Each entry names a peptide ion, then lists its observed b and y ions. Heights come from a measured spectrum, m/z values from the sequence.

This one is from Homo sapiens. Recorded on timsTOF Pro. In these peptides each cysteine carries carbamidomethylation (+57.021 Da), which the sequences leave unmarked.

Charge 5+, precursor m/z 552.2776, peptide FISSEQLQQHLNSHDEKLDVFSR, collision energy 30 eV
261.160 ... 27% b2
262.151 ... 31% y2
409.219 ... 72% y3
432.751 ... 23% y7++
435.224 ... 35% b4
497.272 ... 47% y8++
508.288 ... 99% y4
554.785 ... 32% y9++
564.266 ... 19% b5
599.796 ... 34% b10++
623.315 ... 100% y5
656.338 ... 33% b11++
666.831 ... 54% y11++
692.325 ... 24% b6
723.852 ... 33% y12++
736.399 ... 64% y6
780.394 ... 22% y13++
805.409 ... 3% b7
825.405 ... 6% b14++
848.924 ... 27% y14++
864.494 ... 25% y7
912.953 ... 20% y15++
976.982 ... 18% y16++
993.536 ... 33% y8
1033.524 ... 38% y17++
1061.526 ... 17% b9
1108.563 ... 15% y9
1332.654 ... 10% y11
1446.697 ... 8% y12
1559.781 ... 16% y13

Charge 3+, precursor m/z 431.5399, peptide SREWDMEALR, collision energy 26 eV
244.140 ... 37% b2
288.203 ... 47% y2
359.240 ... 34% y3
373.183 ... 40% b3
488.283 ... 22% y4
559.262 ... 54% b4
603.290 ... 36% y9++
619.323 ... 28% y5
674.289 ... 100% b5
734.350 ... 37% y6
805.330 ... 46% b6

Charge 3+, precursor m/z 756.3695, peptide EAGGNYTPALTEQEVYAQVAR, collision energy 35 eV
246.156 ... 37% y2
315.130 ... 24% b4
345.224 ... 37% y3
354.195 ... 5% y6++
403.730 ... 17% y7++
429.173 ... 29% b5
473.283 ... 66% y4
532.280 ... 41% y9++
544.320 ... 51% y5
592.236 ... 28% b6
596.801 ... 42% y10++
647.325 ... 16% y11++
693.284 ... 41% b7
707.383 ... 100% y6
787.912 ... 22% y14++
790.337 ... 16% b8
806.452 ... 54% y7
838.436 ... 13% y15++
861.374 ... 13% b9
935.495 ... 75% y8
974.458 ... 36% b10
1063.553 ... 20% y9
1075.505 ... 3% b11
1192.596 ... 20% y10
1204.548 ... 16% b12
1293.643 ... 17% y11
1406.727 ... 6% y12

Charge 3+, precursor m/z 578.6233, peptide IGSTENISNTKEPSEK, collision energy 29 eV
276.155 ... 57% y2
460.240 ... 100% y4
510.254 ... 18% y9++
566.796 ... 30% y10++
589.283 ... 32% y5
602.278 ... 33% b6
623.817 ... 41% y11++
688.339 ... 49% y12++
717.378 ... 29% y6
782.378 ... 42% y14++
794.378 ... 50% b15++
802.394 ... 42% b8
810.889 ... 66% y15++
818.425 ... 34% y7
916.437 ... 13% b9
932.468 ... 19% y8
1019.500 ... 35% y9
1132.584 ... 23% y10